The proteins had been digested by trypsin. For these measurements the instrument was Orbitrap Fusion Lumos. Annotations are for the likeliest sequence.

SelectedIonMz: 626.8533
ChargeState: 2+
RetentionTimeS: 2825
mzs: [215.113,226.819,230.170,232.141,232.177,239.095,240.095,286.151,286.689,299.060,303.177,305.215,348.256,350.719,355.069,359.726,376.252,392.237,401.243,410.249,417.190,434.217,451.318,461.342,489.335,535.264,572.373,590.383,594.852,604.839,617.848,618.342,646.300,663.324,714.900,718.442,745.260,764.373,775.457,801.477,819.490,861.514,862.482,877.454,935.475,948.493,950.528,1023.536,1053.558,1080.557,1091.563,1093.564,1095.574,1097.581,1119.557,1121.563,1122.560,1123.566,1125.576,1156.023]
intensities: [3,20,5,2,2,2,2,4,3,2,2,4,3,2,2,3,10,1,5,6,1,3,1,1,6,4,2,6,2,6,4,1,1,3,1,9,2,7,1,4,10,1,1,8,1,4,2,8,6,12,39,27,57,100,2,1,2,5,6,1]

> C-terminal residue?
R, arginine.

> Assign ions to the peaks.
232.141,y2 +GR
303.177,y3 +A
434.217,y4 +M
535.264,y5 +T
663.324,y6 +Q
764.373,y7 +T
877.454,y8 +L
376.252,b1 +(tmtpro)-A
489.335,b2 +L
590.383,b3 +T
718.442,b4 +Q
819.490,b5 +T
950.528,b6 +M
215.113,y2-17
286.151,y3-17
417.190,y4-17
646.300,y6-17
572.373,b3-18
801.477,b5-18
348.256,a1
461.342,a2
617.848,precursor-18^2+
618.342,precursor-17^2+
305.215,cleaved tag

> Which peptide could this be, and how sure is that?
(tmtpro)-ALTQTMAGR, 0.99

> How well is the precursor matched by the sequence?
Theoretical m/z = 626.8538, thus error = -0.8 ppm.